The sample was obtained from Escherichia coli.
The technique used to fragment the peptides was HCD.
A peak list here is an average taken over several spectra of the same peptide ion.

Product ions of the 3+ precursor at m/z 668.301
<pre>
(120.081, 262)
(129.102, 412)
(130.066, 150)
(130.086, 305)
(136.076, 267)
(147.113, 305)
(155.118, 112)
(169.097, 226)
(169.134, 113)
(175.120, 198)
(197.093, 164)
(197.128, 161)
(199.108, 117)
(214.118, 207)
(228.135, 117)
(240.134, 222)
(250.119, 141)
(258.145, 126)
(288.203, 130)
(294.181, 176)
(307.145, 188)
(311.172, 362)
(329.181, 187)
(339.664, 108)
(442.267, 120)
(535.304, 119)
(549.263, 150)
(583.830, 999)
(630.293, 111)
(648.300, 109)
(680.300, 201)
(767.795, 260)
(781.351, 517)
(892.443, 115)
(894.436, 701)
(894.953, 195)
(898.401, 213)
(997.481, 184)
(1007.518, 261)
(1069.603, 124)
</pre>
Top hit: QIGGYEPC(cam)TVTDFEVC(cam)K - 90%
Mods: carbamidomethylation on C8 and carbamidomethylation on C16; Molecular formula: C86H131N21O30S2; Calculated mass: 2001.8812 Da; Share of listed intensity explained: 27%; Protein match: Alpha-galactosidase (melA, P06720); Location: 87-103; Taxon: Escherichia coli; Residues the ladder does not order: Q1-E6, P7-T9, T11-V15
Peak annotations:
<pre>
(120.081, 262) F immonium
(129.102, 412) y1-H2O
(130.066, 150) unassigned
(130.086, 305) y1-NH3
(136.076, 267) Y immonium
(147.113, 305) y1
(155.118, 112) unassigned
(169.097, 226) unassigned
(169.134, 113) unassigned
(175.120, 198) unassigned
(197.093, 164) unassigned
(197.128, 161) unassigned
(199.108, 117) unassigned
(214.118, 207) unassigned
(228.135, 117) internal-IGG
(240.134, 222) unassigned
(250.119, 141) unassigned
(258.145, 126) unassigned
(288.203, 130) unassigned
(294.181, 176) unassigned
(307.145, 188) y2
(311.172, 362) unassigned
(329.181, 187) unassigned
(339.664, 108) unassigned
(442.267, 120) unassigned
(535.304, 119) unassigned
(549.263, 150) unassigned
(583.830, 999) unassigned
(630.293, 111) b6-H2O
(648.300, 109) b6
(680.300, 201) unassigned
(767.795, 260) unassigned
(781.351, 517) unassigned
(892.443, 115) unassigned
(894.436, 701) unassigned
(894.953, 195) unassigned
(898.401, 213) y7
(997.481, 184) y8
(1007.518, 261) unassigned
(1069.603, 124) unassigned
</pre>